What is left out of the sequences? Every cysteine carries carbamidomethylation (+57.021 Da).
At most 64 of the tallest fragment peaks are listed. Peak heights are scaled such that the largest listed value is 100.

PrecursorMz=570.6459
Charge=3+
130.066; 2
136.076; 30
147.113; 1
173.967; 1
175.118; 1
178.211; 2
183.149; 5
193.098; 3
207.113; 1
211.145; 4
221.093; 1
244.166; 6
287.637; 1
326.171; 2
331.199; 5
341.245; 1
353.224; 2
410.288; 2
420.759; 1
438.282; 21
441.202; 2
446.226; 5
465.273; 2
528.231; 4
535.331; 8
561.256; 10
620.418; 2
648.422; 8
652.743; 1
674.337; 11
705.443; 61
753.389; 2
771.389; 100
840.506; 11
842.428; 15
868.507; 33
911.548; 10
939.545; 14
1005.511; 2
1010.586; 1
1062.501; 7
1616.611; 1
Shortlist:
1. RPAIPLGYAPLDDSPK (secure)
Modified residues: none; Monoisotopic mass: 1708.9148 Da; Intensity explained: 93%; Cleavages seen: 12 of 15; Taxon: Trichoplusia ni; Precursor neutral mass: 1708.916 Da; Order taken from the database: R1-I4
Interpreted peaks:
136.076 imm. Y
147.113 y1
183.149 IP-28 internal
193.098 GY-28 internal
211.145 IP internal
221.093 GY internal
244.166 y2
326.171 PLD internal
331.199 y3
353.224 b7^2
410.288 a4
438.282 b4
441.202 PLDD internal
446.226 y4
528.231 PLDDS internal
535.331 b5
561.256 y5
648.422 b6
674.337 y6
705.443 b7
771.389 y7
840.506 a8
842.428 y8
868.507 b8
911.548 a9
939.545 b9

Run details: The study's record names Spodoptera frugiperda and Trichoplusia ni. Sample conditions: strain: High Five; material: cells; extract: tryptic peptides, high pH reversed-phase prefractionated; method: MaxQuant Andromeda peak list, HCD FTMS. Peptides were generated by digestion with trypsin. The peak lists were processed by MaxQuant, which moves fragments of known charge to their 1+ m/z.